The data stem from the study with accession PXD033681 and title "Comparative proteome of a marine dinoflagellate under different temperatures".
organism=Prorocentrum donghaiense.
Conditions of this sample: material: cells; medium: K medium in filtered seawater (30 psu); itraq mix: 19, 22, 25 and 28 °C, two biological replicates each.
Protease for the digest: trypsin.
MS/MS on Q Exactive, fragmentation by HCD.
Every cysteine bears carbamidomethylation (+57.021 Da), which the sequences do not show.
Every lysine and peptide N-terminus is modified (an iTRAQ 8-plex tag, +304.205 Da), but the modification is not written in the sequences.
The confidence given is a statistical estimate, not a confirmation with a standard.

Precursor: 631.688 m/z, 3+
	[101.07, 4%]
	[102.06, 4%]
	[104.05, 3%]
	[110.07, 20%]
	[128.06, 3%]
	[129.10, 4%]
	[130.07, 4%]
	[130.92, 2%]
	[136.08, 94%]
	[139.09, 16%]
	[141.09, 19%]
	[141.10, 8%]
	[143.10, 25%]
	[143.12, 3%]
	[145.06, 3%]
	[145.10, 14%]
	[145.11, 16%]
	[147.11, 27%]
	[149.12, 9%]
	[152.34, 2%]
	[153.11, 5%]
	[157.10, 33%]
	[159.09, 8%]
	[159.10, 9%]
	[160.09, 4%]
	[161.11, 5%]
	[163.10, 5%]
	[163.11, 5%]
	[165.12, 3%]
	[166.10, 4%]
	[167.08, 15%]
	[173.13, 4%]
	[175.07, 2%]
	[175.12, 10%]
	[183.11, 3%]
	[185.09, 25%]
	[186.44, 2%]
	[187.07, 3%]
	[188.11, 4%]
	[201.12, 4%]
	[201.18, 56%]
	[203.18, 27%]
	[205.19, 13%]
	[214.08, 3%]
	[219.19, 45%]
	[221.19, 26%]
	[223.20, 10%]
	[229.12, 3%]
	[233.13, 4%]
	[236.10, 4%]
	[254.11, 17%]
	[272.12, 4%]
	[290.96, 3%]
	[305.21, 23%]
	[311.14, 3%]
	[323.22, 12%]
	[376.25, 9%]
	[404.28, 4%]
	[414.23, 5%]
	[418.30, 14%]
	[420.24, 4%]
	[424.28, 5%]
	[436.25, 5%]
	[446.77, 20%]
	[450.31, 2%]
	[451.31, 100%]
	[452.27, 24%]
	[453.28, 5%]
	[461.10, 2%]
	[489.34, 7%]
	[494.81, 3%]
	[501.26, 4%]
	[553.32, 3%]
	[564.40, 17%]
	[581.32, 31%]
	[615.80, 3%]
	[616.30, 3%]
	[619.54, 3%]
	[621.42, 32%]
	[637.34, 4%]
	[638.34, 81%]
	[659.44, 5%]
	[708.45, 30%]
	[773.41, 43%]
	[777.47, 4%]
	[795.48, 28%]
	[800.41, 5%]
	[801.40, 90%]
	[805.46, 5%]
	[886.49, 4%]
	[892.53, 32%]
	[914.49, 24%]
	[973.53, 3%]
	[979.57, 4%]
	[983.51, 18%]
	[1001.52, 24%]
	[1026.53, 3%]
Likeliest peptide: FEGYLSPSSGLK
Confidence: 99%
Runners-up: n/a
Chemical formula: C73[13C]14H137N19[15N]2O25
Explained intensity: 59%
Bonds covered: 10 of 11
Protein: Uncharacterized protein (PCOR1329_LOCUS16203, A0ABN9R5W7)
Position in protein: 332-343
Measured neutral mass: 1892.042 Da
Order taken from the database: F1-E2
Matched peaks: 102.06 imm. E, 136.08 imm. Y, 145.06 SG internal, 157.10 SP-CO internal, 167.08 SP-H2O internal, 173.13 LS-CO internal, 175.07 SS internal, 183.11 LS-H2O internal, 185.09 SP internal, 201.12 LS internal, 254.11 SPS-H2O internal, 272.12 SPS internal, 305.21 cleaved tag, 424.28 a1, 446.77 y6^2+, 451.31 y1, 553.32 a2, 564.40 y2, 581.32 b2, 621.42 y3, 638.34 b3, 708.45 y4, 773.41 a4, 777.47 y5-H2O, 795.48 y5, 801.40 b4, 886.49 a5, 892.53 y6, 914.49 b5, 973.53 a6, 979.57 y7, 983.51 b6-H2O, 1001.52 b6